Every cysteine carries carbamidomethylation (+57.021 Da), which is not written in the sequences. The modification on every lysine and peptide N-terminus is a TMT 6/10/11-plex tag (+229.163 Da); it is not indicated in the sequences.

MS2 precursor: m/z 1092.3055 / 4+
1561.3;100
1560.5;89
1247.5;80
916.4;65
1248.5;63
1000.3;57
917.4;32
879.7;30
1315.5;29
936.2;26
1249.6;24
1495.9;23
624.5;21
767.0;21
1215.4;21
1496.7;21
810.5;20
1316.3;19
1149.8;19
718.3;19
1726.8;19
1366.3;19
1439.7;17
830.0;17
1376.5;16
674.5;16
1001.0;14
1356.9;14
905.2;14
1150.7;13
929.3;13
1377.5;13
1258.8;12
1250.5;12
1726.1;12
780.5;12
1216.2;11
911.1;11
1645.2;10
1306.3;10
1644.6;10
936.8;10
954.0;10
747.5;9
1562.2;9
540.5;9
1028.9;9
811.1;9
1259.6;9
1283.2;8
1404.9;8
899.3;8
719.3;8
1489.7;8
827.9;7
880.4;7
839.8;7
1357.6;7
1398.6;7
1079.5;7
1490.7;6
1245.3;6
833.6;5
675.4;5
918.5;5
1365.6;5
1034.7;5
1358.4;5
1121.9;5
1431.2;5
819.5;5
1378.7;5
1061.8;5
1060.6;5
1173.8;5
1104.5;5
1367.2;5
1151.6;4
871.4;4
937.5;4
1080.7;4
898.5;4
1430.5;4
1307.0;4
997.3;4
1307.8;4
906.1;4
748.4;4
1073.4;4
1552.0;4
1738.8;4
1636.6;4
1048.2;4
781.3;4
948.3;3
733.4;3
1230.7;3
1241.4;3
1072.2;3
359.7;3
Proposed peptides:
- GDVFVPMESRPDVVLQGNQMSITFLEPAYPTP[+15.9949]GHVHR (0.75)
- something else (0.25)
Assignments:
* 718.3 = y6
* 359.7 = y6^2+
* 819.5 = y7
* 916.4 = y8
* 1079.5 = y9
* 540.5 = y9^2+
* 1247.5 = y11
* 624.5 = y11^2+
* 1376.5 = y12
* 1489.7 = y13
* 1636.6 = y14
* 747.5 = b5
* 1104.5 = b8
* 674.5 = b10^2+
* 780.5 = b12^2+
* 830.0 = b13^2+
* 879.7 = b14^2+
* 936.2 = b15^2+
* 1000.3 = b16^2+
* 1028.9 = b17^2+
* 1149.8 = b19^2+
* 1215.4 = b20^2+
* 1258.8 = b21^2+
* 1315.5 = b22^2+
* 1365.6 = b23^2+
* 1439.7 = b24^2+
* 1495.9 = b25^2+
* 1560.5 = b26^2+
* 1644.6 = b28^2+
* 1726.1 = b29^2+
* 898.5 = y8-18
* 1306.3 = b22-18^2+
* 1356.9 = b23-18^2+
* 719.3 = y6 iso1
* 748.4 = b5 iso1
* 917.4 = y8 iso1
* 1377.5 = y12 iso1
* 1490.7 = y13 iso1

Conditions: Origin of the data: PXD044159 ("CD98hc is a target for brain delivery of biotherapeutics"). The sample was sourced from Homo sapiens. The sample was digested using trypsin. Fragmentation was carried out by CID, with Orbitrap Fusion as the instrument. Low-resolution MS/MS; allow 0.5 m/z on fragment masses.